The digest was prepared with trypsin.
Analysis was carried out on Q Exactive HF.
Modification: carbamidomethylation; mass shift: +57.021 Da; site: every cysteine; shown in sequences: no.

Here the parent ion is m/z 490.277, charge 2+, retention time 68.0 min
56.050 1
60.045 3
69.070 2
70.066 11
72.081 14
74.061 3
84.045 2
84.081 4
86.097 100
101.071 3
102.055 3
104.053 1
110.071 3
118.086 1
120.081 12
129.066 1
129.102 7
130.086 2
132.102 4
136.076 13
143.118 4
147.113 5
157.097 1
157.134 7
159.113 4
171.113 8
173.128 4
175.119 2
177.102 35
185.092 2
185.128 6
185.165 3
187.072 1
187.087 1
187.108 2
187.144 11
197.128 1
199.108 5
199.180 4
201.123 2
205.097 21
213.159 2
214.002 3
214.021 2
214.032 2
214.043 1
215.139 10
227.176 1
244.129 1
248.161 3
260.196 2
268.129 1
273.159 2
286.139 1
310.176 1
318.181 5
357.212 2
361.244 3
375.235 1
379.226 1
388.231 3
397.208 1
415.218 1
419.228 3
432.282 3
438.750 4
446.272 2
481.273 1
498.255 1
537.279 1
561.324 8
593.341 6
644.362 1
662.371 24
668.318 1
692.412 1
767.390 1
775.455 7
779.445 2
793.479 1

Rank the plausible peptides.
GFITEALTK [firm, 99%]

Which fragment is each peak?
74.061 -> immonium T | 84.045 -> immonium E-H2O | 84.081 -> immonium K-NH3 | 86.097 -> immonium L/I | 102.055 -> immonium E | 120.081 -> immonium F | 129.102 -> y1-H2O | 130.086 -> y1-NH3 | 147.113 -> y1 | 157.134 -> internal-AL-CO | 177.102 -> a2 | 185.128 -> internal-AL | 187.087 -> b2-H2O | 187.144 -> internal-IT-CO | 197.128 -> internal-IT-H2O | 205.097 -> b2 | 215.139 -> internal-IT | 248.161 -> y2 | 318.181 -> b3 | 361.244 -> y3 | 379.226 -> y7-H2O^2+ | 388.231 -> y7^2+ | 415.218 -> internal-ITEA | 419.228 -> b4 | 432.282 -> y4 | 481.273 -> parent-H2O^2+ | 561.324 -> y5 | 644.362 -> y6-H2O | 662.371 -> y6 | 775.455 -> y7

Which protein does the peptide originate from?
GST N-terminal domain-containing protein (CNAG_00139, J9VG04), residues 200 to 208.

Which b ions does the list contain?
b2, b3 and b4.

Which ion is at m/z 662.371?
Peak m/z 662.371 -> y6: the last 6 residues (TEALTK), charge 1+.

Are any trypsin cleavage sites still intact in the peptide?
No missed cleavages.